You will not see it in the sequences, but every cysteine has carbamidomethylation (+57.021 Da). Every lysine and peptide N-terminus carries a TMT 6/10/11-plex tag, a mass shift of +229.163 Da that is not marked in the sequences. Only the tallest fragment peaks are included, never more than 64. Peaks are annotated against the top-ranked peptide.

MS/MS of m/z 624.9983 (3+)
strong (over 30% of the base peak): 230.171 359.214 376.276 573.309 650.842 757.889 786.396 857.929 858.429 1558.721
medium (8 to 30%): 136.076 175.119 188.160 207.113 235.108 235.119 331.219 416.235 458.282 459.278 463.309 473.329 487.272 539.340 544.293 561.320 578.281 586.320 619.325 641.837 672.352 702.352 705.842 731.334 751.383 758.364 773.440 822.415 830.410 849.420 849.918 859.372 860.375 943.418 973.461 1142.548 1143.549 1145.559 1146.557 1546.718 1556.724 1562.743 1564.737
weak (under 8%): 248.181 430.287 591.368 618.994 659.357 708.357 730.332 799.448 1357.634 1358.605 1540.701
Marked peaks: none made
First choice: unknown

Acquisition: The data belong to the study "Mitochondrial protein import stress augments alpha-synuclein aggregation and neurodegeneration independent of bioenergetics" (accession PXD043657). Species of origin: Mus musculus. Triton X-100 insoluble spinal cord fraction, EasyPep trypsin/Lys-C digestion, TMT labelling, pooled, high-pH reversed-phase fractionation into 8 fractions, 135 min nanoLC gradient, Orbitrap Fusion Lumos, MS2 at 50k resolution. Recorded for this sample: material: spinal cord, Triton X-100 insoluble fraction; extract: 0.5% Triton X-100 insoluble fraction. Cleaved with trypsin. Run on Orbitrap Fusion Lumos.